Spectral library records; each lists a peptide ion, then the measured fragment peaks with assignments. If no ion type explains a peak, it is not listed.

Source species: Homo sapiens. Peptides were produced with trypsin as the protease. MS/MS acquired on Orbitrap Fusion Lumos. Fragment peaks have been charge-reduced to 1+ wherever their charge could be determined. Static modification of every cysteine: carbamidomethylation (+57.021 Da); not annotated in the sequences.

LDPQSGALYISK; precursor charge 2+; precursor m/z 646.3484
(129.102 3) = y1-H2O
(136.076 2) = immonium Y
(201.123 4) = a2
(226.118 7) = internal PQ
(229.118 3) = b2
(234.145 4) = y2
(523.287 4) = y10-H2O 2+
(523.783 9) = y10-NH3 2+
(751.434 5) = y7
(838.467 24) = y8
(949.502 2) = y9-NH3
(966.526 4) = y9
(1063.579 100) = y10
(1178.612 2) = y11
Probability correct: 0.99